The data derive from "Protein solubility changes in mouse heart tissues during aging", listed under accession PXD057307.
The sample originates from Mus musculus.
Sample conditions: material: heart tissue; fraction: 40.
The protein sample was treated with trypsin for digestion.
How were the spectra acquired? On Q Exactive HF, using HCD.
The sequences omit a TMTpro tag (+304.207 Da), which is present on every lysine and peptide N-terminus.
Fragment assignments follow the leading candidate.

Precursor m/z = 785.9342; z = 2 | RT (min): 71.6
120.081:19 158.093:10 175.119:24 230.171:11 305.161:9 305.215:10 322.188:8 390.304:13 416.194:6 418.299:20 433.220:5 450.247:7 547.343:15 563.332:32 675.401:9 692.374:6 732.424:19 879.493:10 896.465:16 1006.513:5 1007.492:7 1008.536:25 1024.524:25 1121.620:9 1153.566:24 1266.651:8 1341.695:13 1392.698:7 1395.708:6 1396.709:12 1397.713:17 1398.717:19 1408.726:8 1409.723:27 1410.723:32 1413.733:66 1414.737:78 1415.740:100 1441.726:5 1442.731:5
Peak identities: 175.119 -> y1 +R | 322.188 -> y2 +F | 450.247 -> y3 +Q | 563.332 -> y4 +L | 692.374 -> y5 +E | 896.465 -> y7 +GF | 1024.524 -> y8 +Q | 1153.566 -> y9 +E | 418.299 -> b1 +L | 547.343 -> b2 +E | 675.401 -> b3 +Q | 732.424 -> b4 +G | 879.493 -> b5 +F | 1008.536 -> b6 +E | 1121.620 -> b7 +L | 158.093 -> y1-NH3 | 305.161 -> y2-NH3 | 433.220 -> y3-NH3 | 1006.513 -> y8-H2O | 1007.492 -> y8-NH3 | 390.304 -> a1 | 120.081 -> imm(F) | 305.215 -> tag ion
Candidates:
1. LEQGFELQFR | 0.99
Mods: only the fixed ones | Monoisotopic mass: 1569.8476 Da | Precursor mass error: +4.0 ppm | Matched intensity: 44% | Backbone bonds with an ion: 9 of 9 | Organism: Mus musculus | Precursor neutral mass: 1569.854 Da